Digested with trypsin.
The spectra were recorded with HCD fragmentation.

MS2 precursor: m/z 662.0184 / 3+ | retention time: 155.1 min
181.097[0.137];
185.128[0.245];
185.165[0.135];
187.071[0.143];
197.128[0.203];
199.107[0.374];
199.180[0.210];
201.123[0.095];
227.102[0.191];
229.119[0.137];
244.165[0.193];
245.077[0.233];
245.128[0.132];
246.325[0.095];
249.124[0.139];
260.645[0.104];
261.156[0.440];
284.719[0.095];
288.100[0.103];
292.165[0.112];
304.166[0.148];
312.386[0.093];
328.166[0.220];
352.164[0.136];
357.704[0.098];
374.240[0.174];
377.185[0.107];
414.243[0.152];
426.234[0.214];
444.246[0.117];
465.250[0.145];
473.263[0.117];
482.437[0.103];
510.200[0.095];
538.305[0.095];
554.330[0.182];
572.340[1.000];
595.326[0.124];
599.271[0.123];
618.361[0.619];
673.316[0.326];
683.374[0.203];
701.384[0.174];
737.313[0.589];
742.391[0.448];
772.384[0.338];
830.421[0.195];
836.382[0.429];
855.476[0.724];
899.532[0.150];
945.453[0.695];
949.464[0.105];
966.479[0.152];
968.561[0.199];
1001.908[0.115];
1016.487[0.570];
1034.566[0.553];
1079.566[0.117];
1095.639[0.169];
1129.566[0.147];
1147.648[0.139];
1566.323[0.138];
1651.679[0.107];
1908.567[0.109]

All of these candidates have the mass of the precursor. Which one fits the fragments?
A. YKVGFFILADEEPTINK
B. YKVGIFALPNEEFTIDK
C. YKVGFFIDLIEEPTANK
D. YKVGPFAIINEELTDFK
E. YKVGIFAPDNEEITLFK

A

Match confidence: 0.99
Annotation:
- 261.156: y2
- 374.240: y3
- 572.340: y5
- 701.384: y6
- 830.421: y7
- 945.453: y8
- 1016.487: y9
- 1129.566: y10
- 292.165: b2
- 595.326: b5
- 742.391: b6
- 855.476: b7
- 968.561: b8
- 554.330: y5-H2O
- 683.374: y6-H2O
- 304.166: int VGF
- 352.164: int GFF
- 426.234: int PTIN
- 465.250: int GFFI
Another precursor seems to contribute: KSALAFPFTAIVGQEEM[Oxidation]K (3+), giving b6 618.361, y6 737.313, y7 836.382, y8 949.464, b10 1034.566, b11 1147.648